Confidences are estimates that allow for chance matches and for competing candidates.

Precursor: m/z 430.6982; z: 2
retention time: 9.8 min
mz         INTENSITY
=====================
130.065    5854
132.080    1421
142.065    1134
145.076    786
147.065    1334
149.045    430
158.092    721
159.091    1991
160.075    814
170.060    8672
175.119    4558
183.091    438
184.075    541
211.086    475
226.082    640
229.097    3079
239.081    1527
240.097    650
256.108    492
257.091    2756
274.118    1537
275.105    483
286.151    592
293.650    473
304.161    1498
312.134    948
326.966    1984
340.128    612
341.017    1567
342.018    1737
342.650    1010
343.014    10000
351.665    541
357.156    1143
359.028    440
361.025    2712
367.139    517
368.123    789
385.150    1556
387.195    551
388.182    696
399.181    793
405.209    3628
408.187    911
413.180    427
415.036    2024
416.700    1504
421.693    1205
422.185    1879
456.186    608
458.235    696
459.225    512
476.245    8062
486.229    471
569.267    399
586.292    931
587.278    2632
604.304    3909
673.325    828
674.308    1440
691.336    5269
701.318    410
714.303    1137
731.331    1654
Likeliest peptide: unidentified
Observed mass: 859.382 Da

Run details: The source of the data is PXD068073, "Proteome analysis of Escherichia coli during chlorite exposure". The sample material stems from Escherichia coli. Digested with trypsin. Spectrometer: Orbitrap Astral.